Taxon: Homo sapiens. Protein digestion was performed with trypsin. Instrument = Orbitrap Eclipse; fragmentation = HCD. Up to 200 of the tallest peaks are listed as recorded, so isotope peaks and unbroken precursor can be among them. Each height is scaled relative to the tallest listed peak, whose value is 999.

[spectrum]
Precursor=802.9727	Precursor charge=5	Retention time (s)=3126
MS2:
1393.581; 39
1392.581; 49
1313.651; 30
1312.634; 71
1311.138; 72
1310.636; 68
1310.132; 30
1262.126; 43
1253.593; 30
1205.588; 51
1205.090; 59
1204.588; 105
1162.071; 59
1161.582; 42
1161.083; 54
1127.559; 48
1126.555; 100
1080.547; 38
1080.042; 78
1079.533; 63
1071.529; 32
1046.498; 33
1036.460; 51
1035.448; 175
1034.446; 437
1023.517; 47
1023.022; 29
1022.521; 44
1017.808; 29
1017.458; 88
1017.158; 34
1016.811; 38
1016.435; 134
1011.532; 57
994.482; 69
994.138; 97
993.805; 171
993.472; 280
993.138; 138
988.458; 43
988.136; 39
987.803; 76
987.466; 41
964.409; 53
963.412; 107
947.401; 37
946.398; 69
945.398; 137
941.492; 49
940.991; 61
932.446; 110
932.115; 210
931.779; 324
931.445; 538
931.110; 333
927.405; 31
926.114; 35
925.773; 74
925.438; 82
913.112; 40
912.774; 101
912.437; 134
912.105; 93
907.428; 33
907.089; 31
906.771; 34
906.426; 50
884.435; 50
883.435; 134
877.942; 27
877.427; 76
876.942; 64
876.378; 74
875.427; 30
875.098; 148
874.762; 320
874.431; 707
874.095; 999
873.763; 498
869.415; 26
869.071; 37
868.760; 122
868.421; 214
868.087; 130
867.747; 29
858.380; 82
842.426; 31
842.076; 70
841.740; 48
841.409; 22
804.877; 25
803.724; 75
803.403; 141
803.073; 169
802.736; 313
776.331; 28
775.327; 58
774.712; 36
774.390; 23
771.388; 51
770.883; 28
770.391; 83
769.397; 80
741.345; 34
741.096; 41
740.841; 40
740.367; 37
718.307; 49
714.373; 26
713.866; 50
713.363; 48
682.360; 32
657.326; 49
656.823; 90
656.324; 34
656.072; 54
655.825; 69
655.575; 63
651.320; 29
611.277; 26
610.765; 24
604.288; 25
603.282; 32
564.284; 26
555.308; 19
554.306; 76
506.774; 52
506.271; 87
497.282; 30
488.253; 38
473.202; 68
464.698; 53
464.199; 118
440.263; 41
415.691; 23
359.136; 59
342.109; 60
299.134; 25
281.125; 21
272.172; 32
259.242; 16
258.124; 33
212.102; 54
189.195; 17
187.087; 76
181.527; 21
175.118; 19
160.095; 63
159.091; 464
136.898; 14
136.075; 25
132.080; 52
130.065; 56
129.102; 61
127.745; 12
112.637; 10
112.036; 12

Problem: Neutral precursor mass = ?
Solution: The m/z less the proton mass (1.00728), all multiplied by 5, is 4009.827 Da.

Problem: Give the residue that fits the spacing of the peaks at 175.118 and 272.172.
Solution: Gap 97.054: proline (P), residue mass 97.053.

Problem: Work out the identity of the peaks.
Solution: 874.095 (y23(3+)+i) | 874.431 (y23(3+)+2i) | 931.445 (y25(3+)+i) | 873.763 (y23(3+)) | 159.091 (immonium W) | 1034.446 (b10) | 931.110 (y25(3+)) | 931.779 (y25(3+)+2i) | 874.762 (y23(3+)+3i) | 993.472 (y26(3+)+i) | 932.115 (y25(3+)+3i) | 1035.448 (b10+i) | 993.805 (y26(3+)+2i) | 993.138 (y26(3+)) | 945.398 (b9-H2O) | 912.437 (y24(3+)+i) | 1016.435 (b10-H2O) | 883.435 (y9) | 963.412 (b9) | 1204.588 (y21(2+)) | 912.774 (y24(3+)+2i) | 1126.555 (y11) | 994.138 (y26(3+)+3i) | 912.105 (y24(3+)) | 656.823 (y12(2+)) | 506.271 (y10(2+)) | 770.391 (y14(2+)) | 769.397 (y8) | 1080.042 (y19(2+)+i) | 554.306 (y6) | 876.378 (b8) | 1311.138 (y23(2+)+2i) | 1312.634 (y12) | 842.076 (y22(3+)+2i) | 946.398 (b9-H2O+i) | 473.202 (b9-H2O(2+)) | 1310.636 (y23(2+)+i) | 876.942 (y16(2+)) | 160.095 (immonium W+i) | 1079.533 (y19(2+)) | 940.991 (y17(2+)) | 359.136 (int. WGD) | 1205.090 (y21(2+)+i) | 775.327 (b7) | 1011.532 (y10) | 1161.083 (y20(2+)) | 212.102 (int. PN) | 964.409 (b9+i) | 506.774 (y10(2+)+i) | 1205.588 (y21(2+)+2i) | 1036.460 (b10+2i) | 884.435 (y9+i) | 713.866 (y13(2+)+i) | 941.492 (y17(2+)+i) | 1392.581 (b13) | 657.326 (y12(2+)+i) | 718.307 (b6) | 713.363 (y13(2+)) | 841.740 (y22(3+)+i) | 1127.559 (y11+i) | 1023.517 (y18(2+)+2i) | 1022.521 (y18(2+)) | 1161.582 (y20(2+)+i) | 440.263 (y4) | 913.112 (y24(3+)+3i) | 1393.581 (b13+i) | 1016.811 (y27(3+)) | 488.253 (b4) | 1080.547 (y19(2+)+2i) | 947.401 (b9-H2O+2i) | 258.124 (int. AW) | 603.282 (b5) | 272.172 (y2) | 682.360 (y7) | 1310.132 (y23(2+)) | 497.282 (y5) | 1023.022 (y18(2+)+i) | 776.331 (b7+i) | 714.373 (y13(2+)+2i) | 136.075 (immonium Y) | 604.288 (b5+i) | 299.134 (int. PNS) | 610.765 (b11(2+)) | 774.390 (y20(3+)) | 841.409 (y22(3+)) | 281.125 (int. PNS-H2O) | 175.118 (y1) | 555.308 (y6+i)

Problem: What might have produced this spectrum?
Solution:
  KMDIDDGTSAWGDPNSYNYKNVNLWDKNSQGGPAPR	0.99

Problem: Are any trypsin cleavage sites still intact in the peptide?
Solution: Missed after K1, K20 and K27; count 3.

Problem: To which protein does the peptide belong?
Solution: Trinucleotide repeat-containing gene 6B protein (TNRC6B, Q9UPQ9), residues 886 to 921.

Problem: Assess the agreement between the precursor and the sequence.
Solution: The error is -0.5 ppm relative to the theoretical m/z of 802.9731.